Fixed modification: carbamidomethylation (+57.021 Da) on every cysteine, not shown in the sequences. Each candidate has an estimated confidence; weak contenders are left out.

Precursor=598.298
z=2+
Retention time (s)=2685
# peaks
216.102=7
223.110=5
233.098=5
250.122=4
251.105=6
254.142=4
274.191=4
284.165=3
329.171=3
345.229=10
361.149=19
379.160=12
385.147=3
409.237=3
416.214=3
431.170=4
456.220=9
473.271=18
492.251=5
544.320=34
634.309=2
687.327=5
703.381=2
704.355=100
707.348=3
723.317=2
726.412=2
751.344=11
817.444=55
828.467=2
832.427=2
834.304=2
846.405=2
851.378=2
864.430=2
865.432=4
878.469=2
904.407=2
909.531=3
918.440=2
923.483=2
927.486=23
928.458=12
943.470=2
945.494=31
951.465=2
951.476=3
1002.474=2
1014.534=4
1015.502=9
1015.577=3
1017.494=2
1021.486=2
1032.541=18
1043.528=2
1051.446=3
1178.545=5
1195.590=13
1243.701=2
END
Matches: {"YSQICAQAVR": "99%"}
Chemical formula: C50H82N16O16S
Matched intensity: 69%
Backbone bonds with an ion: 9 of 9
Precursor neutral mass: 1194.581 Da
Fragment ions: y2 274.191; y3 345.229; y5 544.320; y6 704.355; y7 817.444; y8 945.494; y9 1032.541; b2 251.105; b3 379.160; b4 492.251; b6 723.317; b7 851.378; b9 1021.486; y6-NH3 687.327; y8-NH3 928.458; y9-H2O 1014.534; y9-NH3 1015.502; b2-H2O 233.098; b3-H2O 361.149; b8-H2O 904.407; a2 223.110; int SQ 216.102

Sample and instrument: The sample derives from Xenopus laevis. The sample: material: chromatin immunoprecipitate from sperm nuclei replicated in egg extract; extract: formaldehyde cross-linked chromatin immunoprecipitation, in-gel tryptic digest. Proteins were cut into peptides with trypsin. Acquisition was done on TripleTOF 4600.